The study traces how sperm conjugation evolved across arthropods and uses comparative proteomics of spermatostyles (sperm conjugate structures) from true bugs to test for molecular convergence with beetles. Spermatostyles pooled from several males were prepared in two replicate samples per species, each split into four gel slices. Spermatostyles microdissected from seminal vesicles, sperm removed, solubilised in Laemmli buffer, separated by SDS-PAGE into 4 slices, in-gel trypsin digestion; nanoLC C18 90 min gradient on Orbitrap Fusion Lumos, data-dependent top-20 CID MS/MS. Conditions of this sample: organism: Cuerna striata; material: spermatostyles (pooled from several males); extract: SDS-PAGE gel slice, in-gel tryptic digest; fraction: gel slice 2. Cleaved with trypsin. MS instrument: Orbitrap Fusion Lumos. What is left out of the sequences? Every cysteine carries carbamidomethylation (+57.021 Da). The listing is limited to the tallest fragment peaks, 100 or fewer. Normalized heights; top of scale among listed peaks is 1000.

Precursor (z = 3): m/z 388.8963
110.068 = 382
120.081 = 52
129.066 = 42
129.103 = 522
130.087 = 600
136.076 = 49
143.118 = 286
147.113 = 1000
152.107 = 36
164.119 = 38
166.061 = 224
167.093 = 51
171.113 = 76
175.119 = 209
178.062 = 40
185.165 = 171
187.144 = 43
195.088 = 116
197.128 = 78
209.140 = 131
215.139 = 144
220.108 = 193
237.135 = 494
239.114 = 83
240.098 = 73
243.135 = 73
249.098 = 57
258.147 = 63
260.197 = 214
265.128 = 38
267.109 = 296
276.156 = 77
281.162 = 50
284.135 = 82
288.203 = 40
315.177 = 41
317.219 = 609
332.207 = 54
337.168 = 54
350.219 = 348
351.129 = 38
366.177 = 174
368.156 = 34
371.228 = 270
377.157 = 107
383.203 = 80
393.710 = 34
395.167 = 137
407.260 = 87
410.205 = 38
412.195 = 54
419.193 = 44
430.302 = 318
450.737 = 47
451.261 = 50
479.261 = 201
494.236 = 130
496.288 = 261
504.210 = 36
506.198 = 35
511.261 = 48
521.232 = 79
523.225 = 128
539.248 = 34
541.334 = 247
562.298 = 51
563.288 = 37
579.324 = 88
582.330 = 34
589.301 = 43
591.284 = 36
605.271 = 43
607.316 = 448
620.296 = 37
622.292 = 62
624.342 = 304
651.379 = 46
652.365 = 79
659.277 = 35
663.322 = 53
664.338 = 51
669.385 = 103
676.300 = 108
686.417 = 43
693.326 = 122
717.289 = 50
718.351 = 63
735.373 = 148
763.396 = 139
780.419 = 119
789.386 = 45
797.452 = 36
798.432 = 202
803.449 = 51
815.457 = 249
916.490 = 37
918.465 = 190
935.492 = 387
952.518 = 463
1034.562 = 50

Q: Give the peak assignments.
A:
110.068 → imm. H
129.103 → y1-H2O
130.087 → y1-NH3
143.118 → internal-LG-CO
147.113 → y1
171.113 → internal-LG
185.165 → a2
209.140 → internal-VH-CO
237.135 → internal-VH
239.114 → internal-HE-CO
249.098 → internal-HE-H2O
260.197 → y2
267.109 → internal-HE
317.219 → y3
332.207 → b3-H2O
350.219 → b3
366.177 → internal-VHE
377.157 → internal-HEQ-H2O
395.167 → internal-HEQ
430.302 → y4
479.261 → b4
494.236 → internal-VHEQ
523.225 → internal-HEQQ
541.334 → y5-NH3
579.324 → a5
589.301 → b5-H2O
607.316 → b5
669.385 → y6-NH3
686.417 → y6
718.351 → b6-NH3
735.373 → b6
797.452 → y7-H2O
798.432 → y7-NH3
815.457 → y7
935.492 → y8-NH3
952.518 → y8
1034.562 → y9-NH3

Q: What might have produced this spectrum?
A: LVHEQQLGIK - almost certain

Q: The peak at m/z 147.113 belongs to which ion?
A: m/z 147.113 is identified as y1, representing the last residue (K), charge 1+.